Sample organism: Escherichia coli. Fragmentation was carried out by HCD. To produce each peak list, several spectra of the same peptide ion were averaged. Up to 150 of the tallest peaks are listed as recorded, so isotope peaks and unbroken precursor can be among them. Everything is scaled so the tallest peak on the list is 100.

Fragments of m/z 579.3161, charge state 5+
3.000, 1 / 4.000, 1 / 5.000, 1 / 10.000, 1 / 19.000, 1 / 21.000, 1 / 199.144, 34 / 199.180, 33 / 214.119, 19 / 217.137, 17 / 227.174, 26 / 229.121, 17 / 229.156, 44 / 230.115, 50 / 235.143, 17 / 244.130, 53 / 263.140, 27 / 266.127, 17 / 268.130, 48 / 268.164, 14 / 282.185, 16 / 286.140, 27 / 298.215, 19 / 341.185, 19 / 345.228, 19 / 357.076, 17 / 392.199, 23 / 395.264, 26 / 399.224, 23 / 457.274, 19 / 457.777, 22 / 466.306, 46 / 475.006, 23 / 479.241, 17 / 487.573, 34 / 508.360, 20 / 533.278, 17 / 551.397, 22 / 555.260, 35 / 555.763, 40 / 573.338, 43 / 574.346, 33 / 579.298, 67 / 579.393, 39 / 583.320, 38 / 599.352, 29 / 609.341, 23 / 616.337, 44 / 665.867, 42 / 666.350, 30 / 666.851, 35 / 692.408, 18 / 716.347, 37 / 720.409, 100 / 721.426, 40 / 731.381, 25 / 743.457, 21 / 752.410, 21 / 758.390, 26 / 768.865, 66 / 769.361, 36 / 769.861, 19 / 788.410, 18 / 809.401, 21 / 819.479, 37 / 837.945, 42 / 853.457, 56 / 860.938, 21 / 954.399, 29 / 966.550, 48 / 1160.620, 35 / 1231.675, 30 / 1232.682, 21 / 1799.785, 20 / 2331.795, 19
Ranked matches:
  KISPFFVPSTIVN[+0.9840]MVAGHLTIMYGLR (confidence 0.90)
PTMs: deamidation on N13
Formula: C135H214N32O34S2
Protein's organism: Escherichia coli
Assigned peaks:
mz,ion
266.13,internal-AGH
268.13,internal-PST-18
286.14,internal-PST
345.23,y3
392.20,internal-PFF
399.22,internal-PSTI
573.34,b5
574.35,b5 iso1
609.34,b11^2+
616.34,y11^2+
665.87,y12^2+
692.41,a6
720.41,b6
731.38,y13^2+
752.41,y6
819.48,b7
853.46,y7
966.55,y8
1160.62,y10
1231.68,y11
1232.68,y11 iso1